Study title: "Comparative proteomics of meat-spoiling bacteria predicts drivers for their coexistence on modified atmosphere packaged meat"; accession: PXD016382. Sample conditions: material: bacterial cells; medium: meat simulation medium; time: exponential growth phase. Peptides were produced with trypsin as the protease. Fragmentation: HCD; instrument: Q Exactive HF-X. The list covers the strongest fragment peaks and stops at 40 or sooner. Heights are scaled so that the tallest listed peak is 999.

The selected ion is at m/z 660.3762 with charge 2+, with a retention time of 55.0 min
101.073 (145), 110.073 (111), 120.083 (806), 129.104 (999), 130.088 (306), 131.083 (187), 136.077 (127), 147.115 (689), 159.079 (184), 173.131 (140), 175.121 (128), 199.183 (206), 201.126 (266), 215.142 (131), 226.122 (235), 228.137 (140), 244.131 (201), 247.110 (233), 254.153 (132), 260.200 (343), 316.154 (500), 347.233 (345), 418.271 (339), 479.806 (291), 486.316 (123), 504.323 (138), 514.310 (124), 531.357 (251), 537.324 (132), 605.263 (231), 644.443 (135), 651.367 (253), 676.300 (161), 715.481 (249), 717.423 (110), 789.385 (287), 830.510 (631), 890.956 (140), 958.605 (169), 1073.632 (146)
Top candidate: (fo)-AFDKDAIIASLK
Probability correct: 85%
Formula: C60H98N14O19
Monoisotopic mass: 1318.7133 Da
Precursor mass error: +18.6 ppm
Intensity explained: 76%
Backbone bonds with an ion: 10 of 11
Observed mass: 1318.738 Da
Labelled peaks: 120.083 [immonium F] | 129.104 [y1-18] | 130.088 [y1-17] | 131.083 [internal AS-28] | 147.115 [y1] | 159.079 [internal AS] | 173.131 [internal SL-28] | 201.126 [internal SL] | 244.131 [internal DK] | 247.110 [b2] | 260.200 [y2] | 347.233 [y3] | 418.271 [y4] | 479.806 [y9^2] | 531.357 [y5] | 537.324 [y10^2] | 605.263 [b5] | 644.443 [y6] | 651.367 [precursor-18^2] | 676.300 [b6] | 715.481 [y7] | 789.385 [b7] | 830.510 [y8] | 958.605 [y9] | 1073.632 [y10]